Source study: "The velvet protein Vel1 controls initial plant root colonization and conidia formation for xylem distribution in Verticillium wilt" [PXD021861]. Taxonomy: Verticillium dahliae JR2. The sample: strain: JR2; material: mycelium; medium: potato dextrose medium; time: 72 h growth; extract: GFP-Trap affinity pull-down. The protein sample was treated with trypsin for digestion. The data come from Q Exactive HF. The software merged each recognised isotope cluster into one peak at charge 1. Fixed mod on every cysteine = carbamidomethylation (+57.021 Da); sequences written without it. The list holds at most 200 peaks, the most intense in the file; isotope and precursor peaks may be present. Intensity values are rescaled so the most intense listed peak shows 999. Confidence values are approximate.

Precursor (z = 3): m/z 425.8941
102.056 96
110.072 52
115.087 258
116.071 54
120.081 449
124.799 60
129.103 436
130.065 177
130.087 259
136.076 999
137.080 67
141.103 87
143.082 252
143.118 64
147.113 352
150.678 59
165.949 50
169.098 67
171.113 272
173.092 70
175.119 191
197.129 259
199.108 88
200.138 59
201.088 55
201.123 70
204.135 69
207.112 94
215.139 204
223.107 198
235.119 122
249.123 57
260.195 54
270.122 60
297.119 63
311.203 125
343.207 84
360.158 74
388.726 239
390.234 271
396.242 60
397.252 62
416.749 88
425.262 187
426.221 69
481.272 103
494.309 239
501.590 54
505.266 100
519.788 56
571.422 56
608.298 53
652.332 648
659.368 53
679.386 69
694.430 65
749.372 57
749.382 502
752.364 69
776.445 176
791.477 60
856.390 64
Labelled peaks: 147.113 = y1+, 260.195 = y2+, 397.252 = y3+, 494.309 = y4+, 679.386 = y6+, 776.445 = y7+, 388.726 = y7++, 143.082 = b2+, 129.103 = y1-H2O+, 130.087 = y1-NH3+, 115.087 = a2+, 102.056 = imm. E, 110.072 = imm. H
Candidates:
- AAELDPANPHIK | 99%
Modifications: none
Molecular formula: C56H90N16O18
Monoisotopic mass: 1274.6619 Da
Precursor mass error: -1.1 ppm
Matched intensity: 27%
Backbone bonds with an ion: 7 of 11
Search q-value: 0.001
Source protein: Uncharacterized protein (BJF96_g444, A0A2J8DS03)
Organism: Verticillium dahliae
Measured neutral mass: 1274.660 Da
Order taken from the database: E3-D5, A7-N8